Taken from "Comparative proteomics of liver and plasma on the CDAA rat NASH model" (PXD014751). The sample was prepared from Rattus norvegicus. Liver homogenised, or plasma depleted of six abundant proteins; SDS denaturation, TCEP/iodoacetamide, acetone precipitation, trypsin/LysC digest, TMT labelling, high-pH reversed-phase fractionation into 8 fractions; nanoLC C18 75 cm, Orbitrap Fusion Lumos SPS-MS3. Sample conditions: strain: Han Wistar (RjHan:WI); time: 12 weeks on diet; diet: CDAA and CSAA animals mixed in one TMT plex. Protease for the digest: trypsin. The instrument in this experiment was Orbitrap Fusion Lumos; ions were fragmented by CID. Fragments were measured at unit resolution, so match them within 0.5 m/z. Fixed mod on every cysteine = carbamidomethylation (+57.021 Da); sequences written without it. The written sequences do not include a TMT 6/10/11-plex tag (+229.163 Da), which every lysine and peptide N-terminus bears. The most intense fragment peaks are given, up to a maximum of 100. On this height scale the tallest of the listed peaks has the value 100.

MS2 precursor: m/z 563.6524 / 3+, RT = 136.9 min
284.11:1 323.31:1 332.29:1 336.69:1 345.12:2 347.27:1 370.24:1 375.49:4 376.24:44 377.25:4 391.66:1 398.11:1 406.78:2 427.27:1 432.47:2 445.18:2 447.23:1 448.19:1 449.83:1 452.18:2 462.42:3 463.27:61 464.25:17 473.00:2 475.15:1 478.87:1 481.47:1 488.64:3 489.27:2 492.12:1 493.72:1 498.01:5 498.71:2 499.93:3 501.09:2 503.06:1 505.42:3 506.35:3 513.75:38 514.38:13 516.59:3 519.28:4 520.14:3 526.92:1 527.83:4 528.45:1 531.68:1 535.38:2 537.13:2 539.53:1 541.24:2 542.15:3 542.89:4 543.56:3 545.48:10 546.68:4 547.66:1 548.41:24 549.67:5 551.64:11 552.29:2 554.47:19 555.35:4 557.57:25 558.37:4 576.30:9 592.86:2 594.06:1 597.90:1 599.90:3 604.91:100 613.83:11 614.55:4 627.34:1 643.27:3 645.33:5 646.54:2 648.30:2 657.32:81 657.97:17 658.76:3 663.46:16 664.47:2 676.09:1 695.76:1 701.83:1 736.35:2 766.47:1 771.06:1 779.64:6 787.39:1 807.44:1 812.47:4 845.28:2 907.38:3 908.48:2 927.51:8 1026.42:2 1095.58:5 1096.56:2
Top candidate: AEGPEVDVSLSK [99%]
Formula: C68[13C]8H127N15[15N]2O25; Theoretical neutral mass: 1687.9398 Da; Backbone bonds with an ion: 6 of 11; Protein: AHNAK nucleoprotein (Ahnak, A0ABK0LFP9); Measured neutral mass: 1687.935 Da; Residues the ladder does not order: A1-V6
Fragment matches:
mz,ion
376.24,y1
463.27,y2
576.30,y3
663.46,y4
812.47,b6
406.78,b6++
927.51,b7
1026.42,b8
513.75,b8++
613.83,b10++
657.32,b11++
548.41,b9-H2O++
604.91,b10-H2O++
377.25,y1 iso1
664.47,y4 iso1